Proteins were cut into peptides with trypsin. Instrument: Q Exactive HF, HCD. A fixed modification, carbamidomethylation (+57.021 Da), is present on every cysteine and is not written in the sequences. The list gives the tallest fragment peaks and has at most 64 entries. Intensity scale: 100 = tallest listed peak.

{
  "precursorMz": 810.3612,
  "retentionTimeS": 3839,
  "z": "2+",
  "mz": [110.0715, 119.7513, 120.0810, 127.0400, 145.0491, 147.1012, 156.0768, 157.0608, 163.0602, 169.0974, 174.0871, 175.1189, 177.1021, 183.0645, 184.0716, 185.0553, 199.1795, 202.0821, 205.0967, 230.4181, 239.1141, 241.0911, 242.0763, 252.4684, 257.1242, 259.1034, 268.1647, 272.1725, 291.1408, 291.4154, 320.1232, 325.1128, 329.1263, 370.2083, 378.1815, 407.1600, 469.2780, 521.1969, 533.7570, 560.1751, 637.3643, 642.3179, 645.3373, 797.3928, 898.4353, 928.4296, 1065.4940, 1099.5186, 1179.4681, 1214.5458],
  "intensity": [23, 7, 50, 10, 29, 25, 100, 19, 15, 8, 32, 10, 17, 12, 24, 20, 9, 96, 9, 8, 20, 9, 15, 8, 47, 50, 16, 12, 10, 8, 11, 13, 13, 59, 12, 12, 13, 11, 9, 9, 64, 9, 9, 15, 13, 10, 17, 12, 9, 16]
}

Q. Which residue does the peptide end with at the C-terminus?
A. H (histidine).

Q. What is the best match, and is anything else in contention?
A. NSGFDSNTCPAVLTH
Match probability: 0.99

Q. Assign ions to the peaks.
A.
y1	156.0768
b2	202.0821
y6	637.3643
y3	370.2083
b3	259.1034
imm(F)	120.0810
y2	257.1242
a2	174.0871
b2-18	184.0716
imm(H)	110.0715
y2-18	239.1141
b2-17	185.0553
int(GF-28)	177.1021
y11	1214.5458
int(PAV)	268.1647
y7	797.3928
b3-17	242.0763
y4	469.2780
int(CPA)	329.1263
y10	1099.5186
b5	521.1969
int(GFD)	320.1232
b3-18	241.0911
int(GF)	205.0967
int(PA)	169.0974

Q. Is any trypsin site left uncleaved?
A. None.